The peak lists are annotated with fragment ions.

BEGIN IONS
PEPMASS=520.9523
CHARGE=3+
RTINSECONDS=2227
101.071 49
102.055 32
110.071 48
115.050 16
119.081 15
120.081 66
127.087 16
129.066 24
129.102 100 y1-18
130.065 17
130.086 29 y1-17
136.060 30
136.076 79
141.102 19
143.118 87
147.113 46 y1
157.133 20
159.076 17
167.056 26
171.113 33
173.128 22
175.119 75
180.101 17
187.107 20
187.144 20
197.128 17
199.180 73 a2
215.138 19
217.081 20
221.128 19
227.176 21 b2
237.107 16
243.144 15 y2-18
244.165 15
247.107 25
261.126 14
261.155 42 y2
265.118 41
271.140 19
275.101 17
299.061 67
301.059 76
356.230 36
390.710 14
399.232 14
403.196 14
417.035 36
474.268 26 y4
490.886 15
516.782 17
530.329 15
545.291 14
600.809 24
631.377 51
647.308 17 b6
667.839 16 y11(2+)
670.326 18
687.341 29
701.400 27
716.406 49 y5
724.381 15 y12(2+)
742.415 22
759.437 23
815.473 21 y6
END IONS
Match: ILM(ox)GTDVVK(gg)NVNK, probability 0.99
Molecular formula: C66H117N19O22S
Calculated monoisotopic mass: 1559.8341 Da
Matched intensity: 24%
Backbone bonds with an ion: 8 of 12
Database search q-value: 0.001
Order not shown by the fragments: M3-D6, N10-V11

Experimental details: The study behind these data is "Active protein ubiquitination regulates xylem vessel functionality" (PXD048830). Material from Arabidopsis thaliana was analysed. Sample conditions: material: seedling; treatment: dexamethasone (DEX); dose: 10 uM; time: 6 h; medium: Murashige and Skoog medium; extract: ubiquitin remnant (K-ε-GG) peptide immunoprecipitation. Enzyme: trypsin. The spectra come from Q Exactive Plus, and fragmentation was by HCD.